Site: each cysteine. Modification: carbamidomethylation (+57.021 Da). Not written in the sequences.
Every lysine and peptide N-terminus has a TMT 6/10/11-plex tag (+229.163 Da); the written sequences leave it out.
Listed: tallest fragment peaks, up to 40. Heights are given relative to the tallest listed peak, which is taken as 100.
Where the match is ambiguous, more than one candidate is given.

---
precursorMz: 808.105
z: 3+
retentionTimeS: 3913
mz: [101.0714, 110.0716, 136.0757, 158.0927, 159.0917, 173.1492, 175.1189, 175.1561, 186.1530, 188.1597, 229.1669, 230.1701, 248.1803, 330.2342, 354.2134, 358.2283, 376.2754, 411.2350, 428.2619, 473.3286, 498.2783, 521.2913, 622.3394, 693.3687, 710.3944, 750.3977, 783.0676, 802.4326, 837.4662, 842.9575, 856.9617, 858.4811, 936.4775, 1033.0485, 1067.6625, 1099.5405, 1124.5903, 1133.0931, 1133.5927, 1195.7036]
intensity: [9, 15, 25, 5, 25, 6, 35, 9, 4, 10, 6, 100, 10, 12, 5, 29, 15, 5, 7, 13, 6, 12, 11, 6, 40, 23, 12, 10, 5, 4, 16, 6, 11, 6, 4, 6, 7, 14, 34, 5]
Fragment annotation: 175.1189: y1, 428.2619: y4, 710.3944: y7, 1195.7036: y9, 1033.0485: y15²⁺, 358.2283: b1, 521.2913: b2, 622.3394: b3, 750.3977: b4, 936.4775: b5, 1099.5405: b6, 856.9617: b9²⁺, 1124.5903: b15²⁺, 158.0927: y1-NH3, 354.2134: y3-NH3, 411.2350: y4-NH3, 693.3687: y7-NH3, 330.2342: a1, 802.4326: p-NH3³⁺, 101.0714: imm Q, 136.0757: imm Y, 159.0917: imm W, 230.1701: intact tag
ID: QYTQWYQQKPGQGPVR
Estimated confidence: 99%
Lower-ranked matches: n/a
Theoretical neutral mass: 2421.2959 Da
Explained intensity: 70%
Backbone bonds with an ion: 10 of 15
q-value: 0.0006
Observed mass: 2421.293 Da
Specificity: one end was not made by the enzyme
Residues the ladder does not order: Q8-K9, P10-Q12, G13-V15

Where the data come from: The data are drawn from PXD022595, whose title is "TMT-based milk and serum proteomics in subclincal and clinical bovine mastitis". The sample was taken from Bos taurus. BCA protein assay; 35 µg protein reduced (DTT), alkylated (IAA), acetone-precipitated, trypsin-digested; TMT sixplex labelling with pooled internal standard; DDA LC-MS/MS on Q Exactive. Sample conditions: material: serum. Enzyme used for proteolysis: trypsin. The experiment used Q Exactive as its mass spectrometer.